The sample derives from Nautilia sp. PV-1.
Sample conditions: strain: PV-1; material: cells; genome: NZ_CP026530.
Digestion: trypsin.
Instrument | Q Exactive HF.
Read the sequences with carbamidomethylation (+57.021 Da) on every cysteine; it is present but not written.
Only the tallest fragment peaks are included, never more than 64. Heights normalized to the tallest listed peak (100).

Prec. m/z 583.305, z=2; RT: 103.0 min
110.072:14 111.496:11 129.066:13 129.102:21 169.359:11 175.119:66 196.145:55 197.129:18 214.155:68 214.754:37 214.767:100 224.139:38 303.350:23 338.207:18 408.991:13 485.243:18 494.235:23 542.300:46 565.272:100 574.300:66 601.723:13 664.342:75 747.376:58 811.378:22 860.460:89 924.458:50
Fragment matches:
175.119  y1+
494.235  y4+
565.272  y5+
664.342  y6+
811.378  y7+
924.458  y8+
747.376  y7-CH4SO+
860.460  y8-CH4SO+
224.139  b2-H2O+
338.207  b3-NH3+
485.243  b4-NH3+
214.155  a2+
574.300  precursor-H2O++
129.066  internal-AG
Peptide matches: {"QILM(+15.99)VAGFDR": "99%"}
Chemical formula: C51H84N14O15S
Calculated monoisotopic mass: 1164.5961 Da
Intensity explained: 66%
Cleavages seen: 6 of 9
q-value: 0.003
Protein match: Aspartate--tRNA(Asp/Asn) ligase (aspS, B9L9Y6)
Protein positions: 201-210
Precursor neutral mass: 1164.595 Da
Stretches of unproven order: Q1-I2, G7-D9